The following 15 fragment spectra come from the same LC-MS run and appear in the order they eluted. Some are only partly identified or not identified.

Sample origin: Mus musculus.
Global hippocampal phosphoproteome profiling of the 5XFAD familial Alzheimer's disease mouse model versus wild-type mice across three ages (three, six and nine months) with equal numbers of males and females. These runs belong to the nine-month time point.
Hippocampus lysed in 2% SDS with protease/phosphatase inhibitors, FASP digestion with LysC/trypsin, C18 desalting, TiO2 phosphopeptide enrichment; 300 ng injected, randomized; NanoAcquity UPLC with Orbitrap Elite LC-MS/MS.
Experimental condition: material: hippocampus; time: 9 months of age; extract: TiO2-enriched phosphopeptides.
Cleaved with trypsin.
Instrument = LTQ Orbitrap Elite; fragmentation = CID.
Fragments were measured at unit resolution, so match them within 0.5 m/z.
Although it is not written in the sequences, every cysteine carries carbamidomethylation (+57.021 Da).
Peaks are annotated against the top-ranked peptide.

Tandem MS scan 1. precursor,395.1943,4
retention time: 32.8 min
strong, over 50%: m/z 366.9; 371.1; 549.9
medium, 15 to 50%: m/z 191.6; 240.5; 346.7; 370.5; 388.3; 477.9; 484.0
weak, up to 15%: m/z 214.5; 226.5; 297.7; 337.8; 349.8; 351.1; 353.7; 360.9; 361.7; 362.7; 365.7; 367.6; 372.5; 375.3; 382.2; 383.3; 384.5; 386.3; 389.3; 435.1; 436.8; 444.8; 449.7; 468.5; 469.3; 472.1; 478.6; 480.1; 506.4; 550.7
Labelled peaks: y7++ = 372.5; y8++ = 436.8; y10++ = 549.9; y10+++ = 366.9; b3 = 480.1; b12+++ = 477.9; b3-H3PO4++ = 191.6; b3++ or b4-H3PO4++ = 240.5; b3-H3PO4 or b9+++ = 382.2; precursor-H3PO4++++ = 371.1
Interpretation: RRS(+79.97)PEQGRPSAEK (95%)
Mass error: +0.6 ppm
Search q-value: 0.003
Neutral mass: 1576.748 Da
Order taken from the database: R1-S3, P4-E5, G7-E12

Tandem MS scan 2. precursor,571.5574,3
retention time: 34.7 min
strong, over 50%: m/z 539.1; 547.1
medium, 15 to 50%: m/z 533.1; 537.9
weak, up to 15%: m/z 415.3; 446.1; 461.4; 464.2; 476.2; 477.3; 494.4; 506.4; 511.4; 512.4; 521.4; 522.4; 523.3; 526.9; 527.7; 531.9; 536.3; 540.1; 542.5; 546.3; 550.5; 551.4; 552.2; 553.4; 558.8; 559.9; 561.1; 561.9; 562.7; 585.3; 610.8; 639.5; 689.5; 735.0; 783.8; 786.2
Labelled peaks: y4 = 446.1; y8++ = 464.2; b6 = 786.2; y8-H3PO4++ = 415.3; b4-H3PO4 = 476.2; b10-H3PO4++ = 585.3; y10-H3PO4++ or y9++ = 521.4; precursor-H3PO4+++ = 539.1
Interpretation: RSYS(+79.97)PDGKES(+79.97)PSDK (60%) / RS(+79.97)YSPDGKES(+79.97)PSDK (35%)
Neutral mass: 1711.650 Da

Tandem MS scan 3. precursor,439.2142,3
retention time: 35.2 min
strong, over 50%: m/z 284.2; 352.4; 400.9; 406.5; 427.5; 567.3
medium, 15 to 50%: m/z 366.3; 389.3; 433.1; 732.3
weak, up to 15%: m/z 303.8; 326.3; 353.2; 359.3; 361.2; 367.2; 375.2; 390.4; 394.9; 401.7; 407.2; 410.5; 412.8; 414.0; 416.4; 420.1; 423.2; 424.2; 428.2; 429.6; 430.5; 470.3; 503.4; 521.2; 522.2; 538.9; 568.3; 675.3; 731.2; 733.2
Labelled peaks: y4 = 470.3; y5 = 567.3; y5++ = 284.2; y7++ = 389.3; b4-H2O = 521.2; b6-NH3 = 732.3; b6-H3PO4++ = 326.3; b6-H2O++ or y3-NH3 = 366.3; b4-NH3 or b10-H3PO4++ = 522.2; precursor-H3PO4+++ = 406.5; y5 isotope = 568.3; b6-NH3 isotope = 733.2
Interpretation: QSRS(+79.97)PLPSHAR (55%) / QS(+79.97)RSPLPSHAR (35%)
Neutral mass: 1314.621 Da

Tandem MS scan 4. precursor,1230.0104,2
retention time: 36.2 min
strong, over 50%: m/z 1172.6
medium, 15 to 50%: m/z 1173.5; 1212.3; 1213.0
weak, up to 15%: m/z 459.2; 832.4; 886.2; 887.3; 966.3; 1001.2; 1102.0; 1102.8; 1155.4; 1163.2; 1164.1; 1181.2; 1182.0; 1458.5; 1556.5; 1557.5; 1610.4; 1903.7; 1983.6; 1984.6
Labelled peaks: y7 = 832.4; y14 = 1556.5; y14-H3PO4 = 1458.5; b8-NH3 = 886.2; precursor-H3PO4++ = 1181.2; b8-NH3 isotope = 887.3; y14 isotope = 1557.5
Interpretation: QKSDAEEDGVTGS(+79.97)QDEEDSKPK (30%) / QKSDAEEDGVTGSQDEEDS(+79.97)KPK (15%) / QKSDAEEDGVT(+79.97)GSQDEEDSKPK (10%)
Neutral mass: 2458.006 Da

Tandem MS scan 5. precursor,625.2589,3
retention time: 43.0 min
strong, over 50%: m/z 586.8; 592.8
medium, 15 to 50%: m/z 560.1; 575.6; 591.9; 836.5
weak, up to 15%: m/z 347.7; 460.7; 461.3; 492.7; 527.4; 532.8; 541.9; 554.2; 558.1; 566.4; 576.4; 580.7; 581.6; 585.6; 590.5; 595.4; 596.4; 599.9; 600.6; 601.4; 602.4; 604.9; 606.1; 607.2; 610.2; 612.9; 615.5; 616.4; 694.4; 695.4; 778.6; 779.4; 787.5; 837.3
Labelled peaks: y6 = 694.4; y6++ = 347.7; y14++ = 836.5; b10-H3PO4++ = 541.9; precursor-H3PO4+++ = 592.8
Interpretation: SDDS(+79.97)KSSS(+79.97)PEPVTHLK (30%) / SDDS(+79.97)KSS(+79.97)SPEPVTHLK (15%) / SDDS(+79.97)KS(+79.97)SSPEPVTHLK (15%) / S(+79.97)DDSKSSS(+79.97)PEPVTHLK (15%)
Neutral mass: 1872.755 Da

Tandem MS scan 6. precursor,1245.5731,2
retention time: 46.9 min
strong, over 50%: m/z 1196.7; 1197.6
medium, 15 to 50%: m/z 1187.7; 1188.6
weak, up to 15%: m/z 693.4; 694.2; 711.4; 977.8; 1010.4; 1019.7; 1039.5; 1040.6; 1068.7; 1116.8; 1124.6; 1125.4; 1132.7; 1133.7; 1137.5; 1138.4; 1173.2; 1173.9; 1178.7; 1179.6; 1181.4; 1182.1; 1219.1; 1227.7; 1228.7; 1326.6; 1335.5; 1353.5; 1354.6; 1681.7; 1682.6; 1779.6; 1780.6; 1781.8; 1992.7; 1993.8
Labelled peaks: y9-H3PO4 = 1039.5; y12-H3PO4 = 1326.6; y15-H3PO4 = 1681.7; y18-H3PO4++ = 1019.7; y20-H3PO4++ = 1124.6; precursor-H3PO4++ = 1196.7
Interpretation: GSPIVQEPEEASEPKEESS(+79.97)PRK (60%) / GSPIVQEPEEAS(+79.97)EPKEESSPRK (15%) / GSPIVQEPEEASEPKEES(+79.97)SPRK (15%)
Neutral mass: 2489.132 Da

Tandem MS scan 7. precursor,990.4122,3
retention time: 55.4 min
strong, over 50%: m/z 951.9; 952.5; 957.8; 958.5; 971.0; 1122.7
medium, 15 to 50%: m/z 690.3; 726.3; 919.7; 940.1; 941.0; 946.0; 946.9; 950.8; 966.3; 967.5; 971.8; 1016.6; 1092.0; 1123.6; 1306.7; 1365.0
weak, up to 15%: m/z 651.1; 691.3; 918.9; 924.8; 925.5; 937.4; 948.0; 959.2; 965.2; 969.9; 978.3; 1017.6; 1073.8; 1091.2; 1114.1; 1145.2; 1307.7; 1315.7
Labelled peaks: y6 = 690.3; y16++ = 937.4; y17++ = 966.3; y18++ = 1016.6; y20++ = 1122.7; b6 = 726.3; y18-H3PO4++ = 967.5; y24-H3PO4++ = 1315.7; b18-H3PO4++ = 951.9; y20-H3PO4++ or y19++ = 1073.8; precursor-H3PO4+++ = 957.8; y6 isotope = 691.3
Interpretation: LQDS(+79.97)SDPDTGSEEEVSSRLS(+79.97)PPHSPR (35%) / LQDSS(+79.97)DPDTGSEEEVSSRLS(+79.97)PPHSPR (20%) / LQDS(+79.97)SDPDTGSEEEVSS(+79.97)RLSPPHSPR (5%) / LQDS(+79.97)SDPDTGSEEEVS(+79.97)SRLSPPHSPR (5%)
Neutral mass: 2968.215 Da

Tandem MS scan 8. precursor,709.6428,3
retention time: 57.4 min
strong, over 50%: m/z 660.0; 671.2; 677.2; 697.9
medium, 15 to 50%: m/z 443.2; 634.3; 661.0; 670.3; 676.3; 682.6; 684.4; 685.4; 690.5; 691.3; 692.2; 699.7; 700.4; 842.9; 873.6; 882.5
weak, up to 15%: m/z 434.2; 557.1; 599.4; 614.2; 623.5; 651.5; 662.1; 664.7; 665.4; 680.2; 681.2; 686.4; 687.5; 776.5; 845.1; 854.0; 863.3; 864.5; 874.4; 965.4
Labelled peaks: y4 = 443.2; y6 = 671.2; y11++ = 599.4; y16++ = 854.0; y17++ = 882.5; y13-H3PO4++ = 684.4; y5 or b6-H2O = 557.1; precursor-H3PO4+++ = 677.2
Interpretation: SYLGPGSTS(+79.97)PLDNSNNPNGR (85%)
Mass error: -0.0 ppm
Neutral mass: 2125.907 Da
Order taken from the database: S1-L3, P5-S9, P10-S14, P17-R20

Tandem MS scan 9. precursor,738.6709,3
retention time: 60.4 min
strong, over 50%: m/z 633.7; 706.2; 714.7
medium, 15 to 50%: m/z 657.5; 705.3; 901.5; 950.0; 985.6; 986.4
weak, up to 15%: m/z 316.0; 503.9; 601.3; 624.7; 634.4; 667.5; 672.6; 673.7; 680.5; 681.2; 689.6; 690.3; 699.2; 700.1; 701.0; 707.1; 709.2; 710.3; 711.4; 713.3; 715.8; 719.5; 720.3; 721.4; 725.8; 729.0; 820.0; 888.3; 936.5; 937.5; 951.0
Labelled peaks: y10++ = 503.9; y13++ = 710.3; y16++ = 901.5; y17++ = 950.0; y17+++ = 633.7; y18+++ = 657.5; b3 = 316.0; y18-H3PO4++ = 936.5; b17-H3PO4++ = 888.3; y18++ or b19-H3PO4++ = 985.6; precursor-H3PO4+++ = 706.2
Interpretation: IMAPPERDMS(+79.97)PPEGDVAPPK (90%)
Mass error: +0.5 ppm
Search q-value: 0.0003
Neutral mass: 2212.991 Da
Order taken from the database: I1-M2, P5-R7, D8-S10, P11-K20

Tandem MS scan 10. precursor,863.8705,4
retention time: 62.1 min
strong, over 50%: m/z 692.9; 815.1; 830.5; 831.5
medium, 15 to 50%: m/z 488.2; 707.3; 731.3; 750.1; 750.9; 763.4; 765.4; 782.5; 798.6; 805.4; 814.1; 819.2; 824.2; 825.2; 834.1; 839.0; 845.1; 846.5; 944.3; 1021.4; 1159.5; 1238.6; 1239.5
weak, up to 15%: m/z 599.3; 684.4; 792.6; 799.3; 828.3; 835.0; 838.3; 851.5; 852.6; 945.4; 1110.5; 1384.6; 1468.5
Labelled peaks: y7 = 707.3; b6 = 599.3; b13 = 1468.5; b14++ = 763.4; precursor-H3PO4++++ = 839.0
Interpretation: LEEGVAS(+79.97)DEEEAEGAEPGSAPGQEPEAPPPATPQ (55%)
Neutral mass: 3451.453 Da

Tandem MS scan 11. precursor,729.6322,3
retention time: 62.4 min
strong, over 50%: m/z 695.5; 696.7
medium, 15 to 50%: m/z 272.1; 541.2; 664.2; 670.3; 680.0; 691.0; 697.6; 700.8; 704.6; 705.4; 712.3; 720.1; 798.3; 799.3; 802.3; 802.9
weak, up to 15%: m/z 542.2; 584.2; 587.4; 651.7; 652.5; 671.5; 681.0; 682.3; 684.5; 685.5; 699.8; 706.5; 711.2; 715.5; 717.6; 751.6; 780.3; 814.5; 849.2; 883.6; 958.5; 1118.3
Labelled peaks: y2 = 272.1; y5 = 541.2; y6 = 670.3; y7 = 799.3; y11++ = 651.7; y12++ = 695.5; y14++ = 802.3; b5 = 584.2; b7 = 798.3; b17++ = 958.5; b7-H2O = 780.3; y10++ or b6-H3PO4 = 587.4; precursor-H3PO4+++ = 696.7; y5 isotope = 542.2; y6 isotope = 671.5
Interpretation: SSS(+79.97)EITLSECDVEEPGDPR (45%) / SS(+79.97)SEITLSECDVEEPGDPR (45%) / S(+79.97)SSEITLSECDVEEPGDPR (10%)
Neutral mass: 2185.875 Da

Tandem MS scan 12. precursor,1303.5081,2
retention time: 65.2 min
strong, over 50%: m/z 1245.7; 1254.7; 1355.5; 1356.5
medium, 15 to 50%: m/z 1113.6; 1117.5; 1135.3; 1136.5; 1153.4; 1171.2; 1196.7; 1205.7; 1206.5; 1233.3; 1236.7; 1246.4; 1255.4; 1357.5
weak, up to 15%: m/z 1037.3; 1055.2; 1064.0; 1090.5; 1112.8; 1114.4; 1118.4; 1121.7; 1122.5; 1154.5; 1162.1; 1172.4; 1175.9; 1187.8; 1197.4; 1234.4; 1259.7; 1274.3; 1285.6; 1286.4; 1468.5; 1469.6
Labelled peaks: y13 = 1355.5; y14 = 1468.5; b9 = 1037.3; b11-H3PO4 = 1153.4; b11-H2O = 1233.3; y11 or b22++ = 1171.2; precursor-H3PO4++ = 1254.7; b11-H3PO4 isotope = 1154.5; y13 isotope = 1356.5; y14 isotope = 1469.6
Interpretation: TLS(+79.97)QSSES(+79.97)GTLPSGPPGHTMEVSC (20%) / TLS(+79.97)QSS(+79.97)ESGTLPSGPPGHTMEVSC (15%) / TLS(+79.97)QS(+79.97)SESGTLPSGPPGHTMEVSC (10%) / T(+79.97)LSQSSES(+79.97)GTLPSGPPGHTMEVSC (10%)
Neutral mass: 2605.002 Da

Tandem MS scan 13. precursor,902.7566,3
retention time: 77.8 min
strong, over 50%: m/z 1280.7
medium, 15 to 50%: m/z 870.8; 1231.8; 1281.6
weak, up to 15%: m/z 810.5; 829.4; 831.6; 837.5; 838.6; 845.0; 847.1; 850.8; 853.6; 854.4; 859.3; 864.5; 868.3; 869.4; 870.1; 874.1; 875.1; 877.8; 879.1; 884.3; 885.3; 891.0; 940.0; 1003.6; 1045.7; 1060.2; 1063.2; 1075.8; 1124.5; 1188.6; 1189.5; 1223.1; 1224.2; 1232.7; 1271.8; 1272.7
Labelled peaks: y7 = 829.4; y18++ = 1045.7; b14++ = 810.5; b15++ = 875.1; b17++ = 1003.6; b18++ = 1060.2; b19++ = 1124.5; b20++ = 1188.6; b21++ = 1224.2; b22++ = 1280.7; b19-H3PO4++ = 1075.8; b22-H3PO4++ = 1231.8; b22-H2O++ = 1271.8; precursor-H3PO4+++ = 870.1
Interpretation: RVPS(+79.97)PVSSEDDLQEEEQLEQAIK (60%) / RVPSPVSS(+79.97)EDDLQEEEQLEQAIK (15%) / RVPSPVS(+79.97)SEDDLQEEEQLEQAIK (15%)
Neutral mass: 2705.248 Da

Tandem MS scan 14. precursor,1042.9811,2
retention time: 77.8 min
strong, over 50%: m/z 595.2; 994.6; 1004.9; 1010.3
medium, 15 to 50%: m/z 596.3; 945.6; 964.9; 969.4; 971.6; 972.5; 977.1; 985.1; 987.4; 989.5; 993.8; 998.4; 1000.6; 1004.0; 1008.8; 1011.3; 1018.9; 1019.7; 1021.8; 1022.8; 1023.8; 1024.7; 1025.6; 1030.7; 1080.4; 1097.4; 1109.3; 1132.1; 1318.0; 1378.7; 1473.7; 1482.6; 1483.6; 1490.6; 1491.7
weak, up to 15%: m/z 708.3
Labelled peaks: y5 = 595.2; y6 = 708.3; y9 = 1080.4; y13 = 1482.6; b13 = 1490.6; b9-H2O = 987.4; b13-NH3 = 1473.7; precursor-H3PO4++ = 993.8; y5 isotope = 596.3; b13 isotope = 1491.7
Interpretation: ELNFVTDSVDQELPSS(+79.97)PK (75%) / ELNFVTDSVDQELPS(+79.97)SPK (15%)
Neutral mass: 2083.948 Da

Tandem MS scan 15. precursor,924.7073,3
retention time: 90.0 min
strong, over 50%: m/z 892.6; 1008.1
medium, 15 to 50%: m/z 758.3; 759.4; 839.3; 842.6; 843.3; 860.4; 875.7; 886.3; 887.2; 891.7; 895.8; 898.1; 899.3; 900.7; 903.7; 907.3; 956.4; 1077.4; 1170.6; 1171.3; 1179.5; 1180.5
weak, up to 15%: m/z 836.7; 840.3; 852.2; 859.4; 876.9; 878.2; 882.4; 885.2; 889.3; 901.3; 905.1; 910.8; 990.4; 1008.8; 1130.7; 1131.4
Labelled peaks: y7 = 843.3; y8 = 990.4; y9 = 1077.4; y17++ = 1008.1; y20++ = 1179.5; b6 = 758.3; b7-H2O = 907.3; b6 isotope = 759.4
Interpretation: DLWPM(+15.99)VS(+79.97)PEDTQSLSFSEES(+79.97)PSK (60%) / DLWPM(+15.99)VS(+79.97)PEDTQSLSFSEESPS(+79.97)K (15%)
Neutral mass: 2771.100 Da